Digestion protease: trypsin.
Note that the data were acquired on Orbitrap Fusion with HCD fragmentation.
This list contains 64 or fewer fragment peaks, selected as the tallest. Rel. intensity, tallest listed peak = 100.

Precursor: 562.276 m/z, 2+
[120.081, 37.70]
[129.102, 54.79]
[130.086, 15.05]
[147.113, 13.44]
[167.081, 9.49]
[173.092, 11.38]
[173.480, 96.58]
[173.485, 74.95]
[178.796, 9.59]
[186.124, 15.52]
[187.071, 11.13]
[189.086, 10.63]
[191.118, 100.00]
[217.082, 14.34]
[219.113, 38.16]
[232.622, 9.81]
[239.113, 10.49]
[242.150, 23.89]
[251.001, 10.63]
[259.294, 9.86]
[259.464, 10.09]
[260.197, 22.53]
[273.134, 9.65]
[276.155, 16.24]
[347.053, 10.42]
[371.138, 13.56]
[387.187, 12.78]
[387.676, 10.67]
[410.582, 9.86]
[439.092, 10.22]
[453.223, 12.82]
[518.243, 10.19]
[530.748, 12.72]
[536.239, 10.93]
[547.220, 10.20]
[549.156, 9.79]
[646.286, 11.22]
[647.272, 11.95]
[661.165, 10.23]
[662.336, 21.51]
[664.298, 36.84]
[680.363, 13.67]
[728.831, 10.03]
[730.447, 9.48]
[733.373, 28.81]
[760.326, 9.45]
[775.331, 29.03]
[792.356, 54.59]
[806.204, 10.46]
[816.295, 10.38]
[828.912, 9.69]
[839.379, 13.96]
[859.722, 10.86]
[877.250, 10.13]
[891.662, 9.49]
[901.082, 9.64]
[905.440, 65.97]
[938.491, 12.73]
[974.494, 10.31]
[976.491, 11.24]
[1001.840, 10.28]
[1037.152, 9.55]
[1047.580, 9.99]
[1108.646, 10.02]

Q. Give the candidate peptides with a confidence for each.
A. AFLQQMEEK
Reliability: 0.99

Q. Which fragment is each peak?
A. 147.113 y1, 276.155 y2, 536.239 y4, 664.298 y5, 792.356 y6, 905.440 y7, 453.223 y7^2, 219.113 b2, 129.102 y1-H2O, 130.086 y1-NH3, 387.187 y3-H2O, 646.286 y5-H2O, 647.272 y5-NH3, 775.331 y6-NH3, 387.676 y6-H2O^2, 518.243 y8-NH3^2, 191.118 a2, 120.081 imm. F

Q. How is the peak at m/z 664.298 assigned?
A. m/z 664.298 is identified as y5, representing the last 5 residues (QMEEK), charge 1+.